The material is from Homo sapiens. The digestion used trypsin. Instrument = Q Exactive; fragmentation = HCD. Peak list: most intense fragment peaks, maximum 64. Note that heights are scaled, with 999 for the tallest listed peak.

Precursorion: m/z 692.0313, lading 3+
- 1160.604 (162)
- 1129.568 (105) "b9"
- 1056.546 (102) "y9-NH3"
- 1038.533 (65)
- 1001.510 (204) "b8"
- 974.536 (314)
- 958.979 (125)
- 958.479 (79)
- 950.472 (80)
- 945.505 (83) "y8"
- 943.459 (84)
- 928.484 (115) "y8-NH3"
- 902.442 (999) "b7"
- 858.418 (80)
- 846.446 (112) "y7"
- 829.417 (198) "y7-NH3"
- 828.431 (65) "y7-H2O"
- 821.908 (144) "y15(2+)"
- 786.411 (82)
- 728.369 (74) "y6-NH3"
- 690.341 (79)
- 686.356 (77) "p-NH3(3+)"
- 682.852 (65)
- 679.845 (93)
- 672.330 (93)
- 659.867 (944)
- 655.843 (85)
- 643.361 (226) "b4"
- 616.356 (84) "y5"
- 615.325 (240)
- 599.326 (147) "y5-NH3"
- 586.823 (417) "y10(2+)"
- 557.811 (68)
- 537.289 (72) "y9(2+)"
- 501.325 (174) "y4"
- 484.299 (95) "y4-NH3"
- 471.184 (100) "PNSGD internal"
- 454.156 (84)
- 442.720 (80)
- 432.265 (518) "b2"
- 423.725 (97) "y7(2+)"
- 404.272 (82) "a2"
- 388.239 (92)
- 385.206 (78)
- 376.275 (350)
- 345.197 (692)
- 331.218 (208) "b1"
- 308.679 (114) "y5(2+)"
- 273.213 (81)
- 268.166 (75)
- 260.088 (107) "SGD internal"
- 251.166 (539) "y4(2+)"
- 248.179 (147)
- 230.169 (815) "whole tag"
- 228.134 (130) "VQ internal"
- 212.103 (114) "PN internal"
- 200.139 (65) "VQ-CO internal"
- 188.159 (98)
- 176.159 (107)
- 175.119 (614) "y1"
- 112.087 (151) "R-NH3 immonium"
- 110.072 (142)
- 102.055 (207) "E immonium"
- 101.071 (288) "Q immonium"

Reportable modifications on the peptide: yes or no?
Yes, it is modified: a TMT 6/10/11-plex tag on the N-terminus.

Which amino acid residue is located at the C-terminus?
R (arginine).

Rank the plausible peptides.
1. [+229.1629]-TTPNSGDVQVTEDAVRR (99%)

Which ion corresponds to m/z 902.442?
That's b7 at m/z 902.442, in other words the first 7 residues (TTPNSGD), charge 1+.

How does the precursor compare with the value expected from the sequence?
Using the theoretical m/z of 692.0291, one obtains an error of +3.2 ppm.

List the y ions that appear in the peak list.
y1, y4, y5, y7, y8, y9, y10 and y15.